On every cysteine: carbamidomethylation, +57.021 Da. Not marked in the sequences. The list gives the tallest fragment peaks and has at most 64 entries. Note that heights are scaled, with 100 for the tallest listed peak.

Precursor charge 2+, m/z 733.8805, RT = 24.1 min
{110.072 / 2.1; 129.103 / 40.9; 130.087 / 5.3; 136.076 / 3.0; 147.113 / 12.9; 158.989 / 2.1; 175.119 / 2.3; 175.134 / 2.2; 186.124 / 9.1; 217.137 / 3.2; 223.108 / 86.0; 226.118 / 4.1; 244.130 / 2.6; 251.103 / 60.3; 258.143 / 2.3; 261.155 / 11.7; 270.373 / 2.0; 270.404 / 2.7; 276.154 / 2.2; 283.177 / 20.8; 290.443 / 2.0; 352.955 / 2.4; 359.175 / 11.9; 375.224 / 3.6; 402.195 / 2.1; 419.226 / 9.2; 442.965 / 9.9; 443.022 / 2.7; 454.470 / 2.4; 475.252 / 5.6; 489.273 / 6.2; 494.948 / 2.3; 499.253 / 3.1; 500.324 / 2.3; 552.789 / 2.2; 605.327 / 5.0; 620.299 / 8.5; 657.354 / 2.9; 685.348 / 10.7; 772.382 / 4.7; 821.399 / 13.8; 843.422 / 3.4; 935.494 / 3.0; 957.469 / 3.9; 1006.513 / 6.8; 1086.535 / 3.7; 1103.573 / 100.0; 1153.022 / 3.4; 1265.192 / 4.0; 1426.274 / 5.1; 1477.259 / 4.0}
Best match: SYIPGKSESVSANK
Estimated probability: 0.99
Chemical formula: C63H103N17O23; From protein: Chemotaxis protein CheA (cheA, A0A0B7GWL2); Location: 128-141; Measured neutral mass: 1465.746 Da; Residues the ladder does not order: S1-Y2, S7-E8, S9-V10, S11-A12
Peak annotations: y1-H2O at 129.103; y1-NH3 at 130.087; Y immonium at 136.076; y1 at 147.113; internal GK at 186.124; a2 at 223.108; y2-NH3 at 244.130; b2 at 251.103; internal VSA at 258.143; y2 at 261.155; internal PGK at 283.177; y7-NH3 2+ at 359.175; y4-NH3 at 402.195; y4 at 419.226; y9 2+ at 475.252; internal PGKSE at 499.253; y6 at 605.327; y8 at 821.399; y10 at 1006.513; y11-NH3 at 1086.535; y11 at 1103.573

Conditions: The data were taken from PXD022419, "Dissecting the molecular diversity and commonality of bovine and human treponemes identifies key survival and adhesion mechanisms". Conditions of this sample: material: cell pellet. Enzyme used for proteolysis: trypsin. What were the spectra measured on? Q Exactive.